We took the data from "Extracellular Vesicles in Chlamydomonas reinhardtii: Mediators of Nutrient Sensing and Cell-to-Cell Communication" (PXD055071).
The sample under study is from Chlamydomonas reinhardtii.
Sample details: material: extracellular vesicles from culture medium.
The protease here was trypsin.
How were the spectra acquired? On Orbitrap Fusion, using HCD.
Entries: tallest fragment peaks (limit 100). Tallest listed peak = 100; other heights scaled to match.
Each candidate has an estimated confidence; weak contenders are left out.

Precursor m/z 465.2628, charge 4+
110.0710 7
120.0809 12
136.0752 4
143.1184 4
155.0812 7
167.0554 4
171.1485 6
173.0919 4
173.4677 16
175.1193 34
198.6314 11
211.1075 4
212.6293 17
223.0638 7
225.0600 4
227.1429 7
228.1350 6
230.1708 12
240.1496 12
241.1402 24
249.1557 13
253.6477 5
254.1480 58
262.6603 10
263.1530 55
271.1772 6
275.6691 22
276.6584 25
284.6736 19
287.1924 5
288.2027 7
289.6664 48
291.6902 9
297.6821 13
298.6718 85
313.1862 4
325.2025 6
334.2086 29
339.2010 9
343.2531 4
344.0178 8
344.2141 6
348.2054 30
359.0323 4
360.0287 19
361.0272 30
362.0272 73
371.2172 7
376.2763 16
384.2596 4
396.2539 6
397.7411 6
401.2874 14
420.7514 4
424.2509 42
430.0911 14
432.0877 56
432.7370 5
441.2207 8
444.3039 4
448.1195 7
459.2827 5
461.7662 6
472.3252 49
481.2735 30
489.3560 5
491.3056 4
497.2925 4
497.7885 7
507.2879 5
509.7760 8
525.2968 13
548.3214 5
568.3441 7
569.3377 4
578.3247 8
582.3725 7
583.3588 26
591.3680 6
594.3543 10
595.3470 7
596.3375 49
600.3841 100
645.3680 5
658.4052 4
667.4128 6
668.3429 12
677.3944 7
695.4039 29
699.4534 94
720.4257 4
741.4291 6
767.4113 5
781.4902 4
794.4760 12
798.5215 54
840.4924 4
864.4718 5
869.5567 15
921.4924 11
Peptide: (tmt)-NHLFVPGPVNIHER 0.90
PTMs: a TMT 6/10/11-plex tag on the N-terminus
Precursor error: +0.5 ppm
Explained intensity: 14%
Cleavages seen: 11 of 13
Taxon: Chlamydomonas reinhardtii
Order not shown by the fragments: N10-I11, H12-E13
Interpreted peaks: y1 = 175.12, y3 = 441.22, y5 = 668.34, y6 = 767.41, y7 = 864.47, y7++ = 432.74, y8 = 921.49, y9++ = 509.78, b1 = 344.21, b2 = 481.27, b2++ = 241.14, b3 = 594.35, b3++ = 297.68, b4 = 741.43, b4++ = 371.22, b5 = 840.49, b5++ = 420.75, b7++ = 497.79, imm H = 110.07, imm F = 120.08, intact tag = 230.17
Another precursor seems to contribute: (tmt)-GHTAVVQALLR, charge 3, m/z 465.29; its peaks: y2 = 288.20, y3 = 401.29, b2 = 424.25, y4 = 472.33, b3 = 525.30, b4 = 596.34, y5 = 600.38, b5 = 695.40, y6 = 699.45, b6 = 794.48, y7 = 798.52, y8 = 869.56